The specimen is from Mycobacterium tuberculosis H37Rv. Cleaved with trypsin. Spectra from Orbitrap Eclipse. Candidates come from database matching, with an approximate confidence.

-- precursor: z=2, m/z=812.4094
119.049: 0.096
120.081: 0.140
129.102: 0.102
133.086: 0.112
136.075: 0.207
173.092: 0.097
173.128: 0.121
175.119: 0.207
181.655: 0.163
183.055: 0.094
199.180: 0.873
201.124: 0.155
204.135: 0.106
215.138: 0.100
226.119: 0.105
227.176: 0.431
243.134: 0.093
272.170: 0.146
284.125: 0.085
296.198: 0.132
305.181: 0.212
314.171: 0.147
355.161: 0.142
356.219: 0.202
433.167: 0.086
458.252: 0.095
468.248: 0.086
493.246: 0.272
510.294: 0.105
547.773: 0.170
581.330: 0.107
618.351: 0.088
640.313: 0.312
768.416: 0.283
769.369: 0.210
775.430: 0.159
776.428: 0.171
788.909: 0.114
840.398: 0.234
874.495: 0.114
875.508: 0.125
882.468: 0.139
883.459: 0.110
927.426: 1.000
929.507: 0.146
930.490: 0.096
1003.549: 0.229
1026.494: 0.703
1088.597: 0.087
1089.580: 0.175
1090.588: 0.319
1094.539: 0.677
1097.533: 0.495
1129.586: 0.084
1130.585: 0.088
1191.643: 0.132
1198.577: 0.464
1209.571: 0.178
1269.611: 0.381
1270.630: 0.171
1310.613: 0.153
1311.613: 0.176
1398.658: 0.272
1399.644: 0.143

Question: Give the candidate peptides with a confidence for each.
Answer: LSITDPDNPVNWPR, probability 99%

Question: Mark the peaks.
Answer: 173.128 [a2], 175.119 [y1], 201.124 [b2], 272.170 [y2], 296.198 [b3-H2O], 458.252 [y3], 547.773 [y9(2+)], 768.416 [y6], 1094.539 [y9], 1209.571 [y10], 1310.613 [y11], 1311.613 [y11 iso1]
Another precursor seems to contribute: LIEATAVSAEFGMTGK, 2+, precursor 812.92. Ions: 204.135 [y2], 227.176 [b2], 305.181 [y3], 356.219 [b3], 493.246 [y5], 640.313 [y6], 840.398 [y8], 927.426 [y9], 1026.494 [y10], 1097.533 [y11], 1198.577 [y12], 1269.611 [y13], 1398.658 [y14]